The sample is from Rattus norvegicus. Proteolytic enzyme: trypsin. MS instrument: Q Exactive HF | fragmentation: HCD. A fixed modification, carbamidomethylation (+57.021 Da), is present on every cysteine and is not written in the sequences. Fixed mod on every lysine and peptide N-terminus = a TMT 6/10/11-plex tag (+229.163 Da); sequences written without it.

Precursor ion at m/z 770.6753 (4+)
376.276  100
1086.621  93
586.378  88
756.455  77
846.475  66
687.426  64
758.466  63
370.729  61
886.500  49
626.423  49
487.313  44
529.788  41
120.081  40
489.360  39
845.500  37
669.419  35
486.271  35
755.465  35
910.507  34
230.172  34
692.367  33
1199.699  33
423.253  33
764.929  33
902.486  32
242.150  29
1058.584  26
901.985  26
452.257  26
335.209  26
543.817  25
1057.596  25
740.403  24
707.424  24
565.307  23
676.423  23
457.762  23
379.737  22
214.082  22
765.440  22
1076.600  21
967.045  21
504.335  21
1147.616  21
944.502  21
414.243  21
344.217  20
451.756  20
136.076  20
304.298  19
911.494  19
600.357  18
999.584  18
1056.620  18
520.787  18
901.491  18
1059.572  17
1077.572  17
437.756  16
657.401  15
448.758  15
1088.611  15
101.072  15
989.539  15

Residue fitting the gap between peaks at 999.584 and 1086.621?
Here the gap is 87.037, a match for serine (S) with its residue mass of 87.032.

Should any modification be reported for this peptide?
Negative.

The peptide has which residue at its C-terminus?
Lysine [K].

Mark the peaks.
{"y1": 376.276, "y2": 489.360, "y3": 626.423, "y4": 755.465, "y5": 886.500, "y6": 999.584, "y7": 1086.621, "y7^2+": 543.817, "y8": 1199.699, "y8^2+": 600.357, "y10^2+": 707.424, "y11^2+": 764.929, "y12^2+": 846.475, "y13^2+": 910.507, "y14^2+": 967.045, "b3": 487.313, "b4": 586.378, "b5": 687.426, "b6": 758.466, "b7": 845.500, "b9": 989.539, "b11": 1147.616, "y13-H2O^2+": 901.491, "y13-NH3^2+": 901.985, "b5-H2O": 669.419, "b10-H2O": 1058.584, "int(LQ)": 242.150, "immonium Q": 101.072, "immonium Y": 136.076, "whole tag": 230.172, "y13-NH3^2+ iso1": 902.486}

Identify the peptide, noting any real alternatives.
ASVVTASSGSALQYDTLISLMEHLK
Estimated probability: 0.99

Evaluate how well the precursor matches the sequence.
theoretical_mz=770.6742; error=+1.4 ppm.

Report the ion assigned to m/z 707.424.
Identity of m/z 707.424: y10^2+ - the last 10 residues (TLISLMEHLK), charge 2+.

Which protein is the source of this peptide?
E3 ubiquitin-protein ligase UBR4 (Ubr4, Q2TL32), residues 3265 to 3289.